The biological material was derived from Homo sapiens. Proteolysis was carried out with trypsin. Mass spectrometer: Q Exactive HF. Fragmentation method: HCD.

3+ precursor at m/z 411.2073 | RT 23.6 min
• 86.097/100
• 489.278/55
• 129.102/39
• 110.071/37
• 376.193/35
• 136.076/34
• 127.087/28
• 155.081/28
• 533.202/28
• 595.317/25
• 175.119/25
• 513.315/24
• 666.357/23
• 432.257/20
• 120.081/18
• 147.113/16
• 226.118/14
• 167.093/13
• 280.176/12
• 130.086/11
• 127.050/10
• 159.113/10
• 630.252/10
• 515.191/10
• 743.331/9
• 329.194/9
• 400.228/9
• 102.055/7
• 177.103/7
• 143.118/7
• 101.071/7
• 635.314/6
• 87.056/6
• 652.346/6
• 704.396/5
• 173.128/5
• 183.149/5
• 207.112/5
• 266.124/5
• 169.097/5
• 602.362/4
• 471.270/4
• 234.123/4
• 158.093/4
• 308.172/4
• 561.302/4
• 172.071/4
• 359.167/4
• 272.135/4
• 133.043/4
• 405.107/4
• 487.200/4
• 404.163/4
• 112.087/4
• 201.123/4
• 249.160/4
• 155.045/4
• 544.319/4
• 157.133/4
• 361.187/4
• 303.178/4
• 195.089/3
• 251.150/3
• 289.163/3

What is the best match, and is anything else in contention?
KC[Carbamidomethyl]DEPILSNR
Reliability: 99%

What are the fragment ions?
86.097 -> imm. L/I, 87.056 -> imm. N, 102.055 -> imm. E, 112.087 -> imm. R-NH3, 133.043 -> imm. C(cam), 158.093 -> y1-NH3, 175.119 -> y1, 272.135 -> y2-NH3, 289.163 -> y2, 359.167 -> y3-NH3, 376.193 -> y3, 404.163 -> b3, 405.107 -> int. C[Carbamidomethyl]DE, 471.270 -> y4-H2O, 489.278 -> y4, 515.191 -> b4-H2O, 533.202 -> b4, 602.362 -> y5, 630.252 -> b5

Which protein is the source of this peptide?
Phosphatidylethanolamine-binding protein 1 (PEBP1, P30086), residues 132 to 141.

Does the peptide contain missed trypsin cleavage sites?
1, on the C-terminal side of K1.

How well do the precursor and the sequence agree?
That is an error of -2.1 ppm, since the calculated m/z is 411.2082.

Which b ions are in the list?
b3, b4 and b5.